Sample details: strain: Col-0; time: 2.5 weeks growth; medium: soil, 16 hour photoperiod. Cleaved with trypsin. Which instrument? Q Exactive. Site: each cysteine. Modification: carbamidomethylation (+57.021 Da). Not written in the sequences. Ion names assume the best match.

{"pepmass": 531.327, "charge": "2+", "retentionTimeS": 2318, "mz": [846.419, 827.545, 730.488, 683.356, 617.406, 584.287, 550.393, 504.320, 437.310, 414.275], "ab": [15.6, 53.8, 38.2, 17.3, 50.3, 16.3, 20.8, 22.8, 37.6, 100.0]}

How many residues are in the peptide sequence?
A total of 9 residues.

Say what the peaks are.
414.275 (y7++) | 437.310 (internal PLIL) | 504.320 (y4) | 550.393 (internal PLILI) | 617.406 (y5) | 730.488 (y6) | 827.545 (y7)

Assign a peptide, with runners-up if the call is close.
1. YAPLILIMK	99%

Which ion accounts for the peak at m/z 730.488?
m/z 730.488 represents y6, namely the last 6 residues (LILIMK), charge 1+.

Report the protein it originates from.
Polyribonucleotide nucleotidyltransferase 1, chloroplastic (PNP1, Q8GZQ3), residues 690 to 698 (other genes whose proteins hold it: 2).

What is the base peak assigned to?
The peak at m/z 414.275 is the ion y7++, which here means the last 7 residues (PLILIMK), charge 2+.